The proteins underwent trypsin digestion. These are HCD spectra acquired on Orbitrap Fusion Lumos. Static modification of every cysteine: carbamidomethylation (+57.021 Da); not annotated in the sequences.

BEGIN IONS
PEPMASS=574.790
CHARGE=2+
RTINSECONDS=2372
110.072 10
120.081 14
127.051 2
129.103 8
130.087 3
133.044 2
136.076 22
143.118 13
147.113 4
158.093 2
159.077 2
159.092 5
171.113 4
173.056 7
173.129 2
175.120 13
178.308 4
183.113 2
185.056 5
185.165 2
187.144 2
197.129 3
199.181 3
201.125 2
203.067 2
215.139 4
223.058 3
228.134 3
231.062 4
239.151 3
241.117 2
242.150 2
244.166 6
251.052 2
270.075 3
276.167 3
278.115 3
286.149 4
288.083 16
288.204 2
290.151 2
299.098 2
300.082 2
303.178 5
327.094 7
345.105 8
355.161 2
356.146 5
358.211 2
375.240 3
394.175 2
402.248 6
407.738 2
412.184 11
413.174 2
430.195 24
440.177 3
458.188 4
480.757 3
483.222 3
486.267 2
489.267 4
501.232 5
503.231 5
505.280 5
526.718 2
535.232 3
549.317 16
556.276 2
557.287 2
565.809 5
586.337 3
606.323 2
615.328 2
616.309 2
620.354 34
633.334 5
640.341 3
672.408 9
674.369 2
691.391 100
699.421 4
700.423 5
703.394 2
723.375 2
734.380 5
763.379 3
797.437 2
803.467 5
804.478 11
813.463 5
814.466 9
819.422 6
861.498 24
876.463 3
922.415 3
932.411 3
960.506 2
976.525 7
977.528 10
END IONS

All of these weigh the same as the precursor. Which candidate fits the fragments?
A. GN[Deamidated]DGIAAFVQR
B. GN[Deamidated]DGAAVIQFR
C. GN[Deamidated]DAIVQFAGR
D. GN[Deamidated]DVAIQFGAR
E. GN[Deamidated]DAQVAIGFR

A, which is GN[Deamidated]DGIAAFVQR.

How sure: 0.98
Annotated peaks:
120.081 immonium F
143.118 int. GI-CO
158.093 y1-NH3
171.113 int. GI
173.056 b2
175.120 y1
203.067 int. N[Deamidated]D-CO
228.134 int. VQ
231.062 int. N[Deamidated]D
242.150 int. GIA
270.075 b3-H2O
286.149 y2-NH3
288.083 b3
290.151 int. AAF
303.178 y2
327.094 b4-H2O
345.105 b4
402.248 y3
430.195 a5
440.177 b5-H2O
458.188 b5
549.317 y4
620.354 y5
674.369 y6-NH3
691.391 y6
804.478 y7
861.498 y8
976.525 y9